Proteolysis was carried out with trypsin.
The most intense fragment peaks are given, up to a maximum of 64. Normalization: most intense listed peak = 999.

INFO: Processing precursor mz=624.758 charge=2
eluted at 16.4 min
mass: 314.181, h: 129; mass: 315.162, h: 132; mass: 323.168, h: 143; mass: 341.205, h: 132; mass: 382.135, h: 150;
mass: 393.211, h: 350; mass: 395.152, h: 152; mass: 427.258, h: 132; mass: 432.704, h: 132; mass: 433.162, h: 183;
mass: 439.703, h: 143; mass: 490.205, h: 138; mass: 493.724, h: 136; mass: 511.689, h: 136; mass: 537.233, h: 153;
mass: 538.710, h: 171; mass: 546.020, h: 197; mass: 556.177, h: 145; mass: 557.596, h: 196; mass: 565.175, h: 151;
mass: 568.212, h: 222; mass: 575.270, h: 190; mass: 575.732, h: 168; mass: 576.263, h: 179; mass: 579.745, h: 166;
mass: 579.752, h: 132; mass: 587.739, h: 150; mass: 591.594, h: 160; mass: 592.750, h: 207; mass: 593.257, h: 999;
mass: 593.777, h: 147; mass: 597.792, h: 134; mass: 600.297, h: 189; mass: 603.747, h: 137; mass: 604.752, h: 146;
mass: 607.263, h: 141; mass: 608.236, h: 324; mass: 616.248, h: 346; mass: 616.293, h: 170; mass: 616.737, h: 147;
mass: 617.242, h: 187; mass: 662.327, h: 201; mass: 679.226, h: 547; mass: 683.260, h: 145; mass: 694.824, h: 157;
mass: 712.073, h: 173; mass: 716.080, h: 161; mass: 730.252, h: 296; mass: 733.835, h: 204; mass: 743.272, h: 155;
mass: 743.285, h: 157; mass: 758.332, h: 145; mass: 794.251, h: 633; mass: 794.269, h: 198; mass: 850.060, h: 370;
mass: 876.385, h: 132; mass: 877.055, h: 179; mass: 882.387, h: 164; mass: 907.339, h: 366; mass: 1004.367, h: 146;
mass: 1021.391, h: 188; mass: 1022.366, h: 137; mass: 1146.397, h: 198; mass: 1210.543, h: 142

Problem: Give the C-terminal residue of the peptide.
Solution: R, arginine.

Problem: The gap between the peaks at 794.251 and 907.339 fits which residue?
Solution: Taking the difference yields 113.088, in agreement with leucine or isoleucine (L/I), residue mass 113.084.

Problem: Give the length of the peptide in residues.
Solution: Length: 9 residues.

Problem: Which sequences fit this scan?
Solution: INNIDNM(+15.99)Y(+79.97)R (99%)

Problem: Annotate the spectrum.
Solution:
  565.175 y3
  679.226 y4
  794.251 y5
  907.339 y6
  1021.391 y7
  568.212 y8++
  730.252 y5-CH4SO
  1004.367 y7-NH3
  314.181 a3
  616.248 precursor-NH3++

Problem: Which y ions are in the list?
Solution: y3, y4, y5, y6, y7 and y8.

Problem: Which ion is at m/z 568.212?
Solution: The ion y8++ gives the peak at m/z 568.212; it corresponds to the last 8 residues (NNIDNMYR), charge 2+.